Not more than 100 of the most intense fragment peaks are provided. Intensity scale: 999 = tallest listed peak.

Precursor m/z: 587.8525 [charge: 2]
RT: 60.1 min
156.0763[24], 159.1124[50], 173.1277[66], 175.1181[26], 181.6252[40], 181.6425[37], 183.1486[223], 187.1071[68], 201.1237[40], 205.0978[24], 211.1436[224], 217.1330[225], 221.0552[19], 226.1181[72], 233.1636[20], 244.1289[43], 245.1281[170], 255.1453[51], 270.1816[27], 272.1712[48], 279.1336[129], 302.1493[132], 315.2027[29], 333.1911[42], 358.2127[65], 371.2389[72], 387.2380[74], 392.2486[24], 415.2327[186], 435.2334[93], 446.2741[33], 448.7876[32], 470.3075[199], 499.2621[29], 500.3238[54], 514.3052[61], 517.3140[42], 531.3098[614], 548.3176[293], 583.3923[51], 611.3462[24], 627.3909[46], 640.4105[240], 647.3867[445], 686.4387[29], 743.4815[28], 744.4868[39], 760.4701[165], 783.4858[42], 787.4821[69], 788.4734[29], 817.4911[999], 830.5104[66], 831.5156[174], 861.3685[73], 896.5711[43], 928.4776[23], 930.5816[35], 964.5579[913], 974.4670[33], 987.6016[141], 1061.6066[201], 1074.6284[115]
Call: LPFGLVIRPY
Estimated probability: 99%
Chemical formula: C59H91N13O12
Theoretical neutral mass: 1173.6910 Da
Share of listed intensity explained: 70%
Backbone bonds with an ion: 8 of 9
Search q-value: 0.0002
Protein match: Protein transport protein SEC24 (SEC24, P40482)
Position in protein: 201-210
Taxon: Saccharomyces cerevisiae
Termini: one end was not made by the enzyme
Residues the ladder does not order: P9-Y10
Fragment annotation: 817.4911 = y7, 964.5579 = y8, 531.3098 = y9++, 647.3867 = y5, 548.3176 = y4, 217.1330 = int. PF-CO, 211.1436 = b2, 183.1486 = a2, 1061.6066 = y9, 415.2327 = b4, 245.1281 = int. PF, 760.4701 = y6, 302.1493 = int. PFG, 279.1336 = y2, 435.2334 = y3, 387.2380 = a4, 358.2127 = b3, 514.3052 = int. PFGLV, 627.3909 = b6, 896.5711 = b8, 448.7876 = b8++, 270.1816 = int. GLV, 205.0978 = int. FG

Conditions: Species sampled: Saccharomyces cerevisiae. Recorded for this sample: strain: BY4741; material: isolated vacuoles; genotype: wild type; time: stationary phase. Proteolytic enzyme: trypsin. Setup: Orbitrap Eclipse, HCD.